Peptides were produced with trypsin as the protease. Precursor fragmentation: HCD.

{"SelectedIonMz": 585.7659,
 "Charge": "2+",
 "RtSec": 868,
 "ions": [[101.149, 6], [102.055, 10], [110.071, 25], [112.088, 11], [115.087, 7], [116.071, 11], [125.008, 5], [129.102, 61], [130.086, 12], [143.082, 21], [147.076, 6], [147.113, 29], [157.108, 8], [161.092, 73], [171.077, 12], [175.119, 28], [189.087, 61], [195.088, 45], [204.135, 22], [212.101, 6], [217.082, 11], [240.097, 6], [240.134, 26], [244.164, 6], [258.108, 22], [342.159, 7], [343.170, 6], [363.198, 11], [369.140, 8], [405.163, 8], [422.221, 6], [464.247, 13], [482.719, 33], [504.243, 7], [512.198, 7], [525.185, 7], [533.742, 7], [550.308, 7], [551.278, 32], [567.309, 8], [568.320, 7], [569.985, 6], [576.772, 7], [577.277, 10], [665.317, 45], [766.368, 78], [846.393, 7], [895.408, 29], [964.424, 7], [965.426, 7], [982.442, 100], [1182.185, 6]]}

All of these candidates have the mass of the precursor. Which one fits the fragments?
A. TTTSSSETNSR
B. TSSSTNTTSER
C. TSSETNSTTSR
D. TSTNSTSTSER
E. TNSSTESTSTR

Answer: C, TSSETNSTTSR.

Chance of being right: 99%
Interpreted peaks:
  175.12 y1+ +R
  363.20 y3+ +TS
  464.25 y4+ +T
  551.28 y5+ +S
  665.32 y6+ +N
  766.37 y7+ +T
  895.41 y8+ +E
  982.44 y9+ +S
  189.09 b2+ +TS
  405.16 b4+ +SE
  157.11 y1-H2O+
  964.42 y9-H2O+
  965.43 y9-NH3+
  482.72 y9-H2O++
  171.08 b2-H2O+
  258.11 b3-H2O+
  161.09 a2+
  217.08 int(SE)
  102.06 imm E
  112.09 imm R-NH3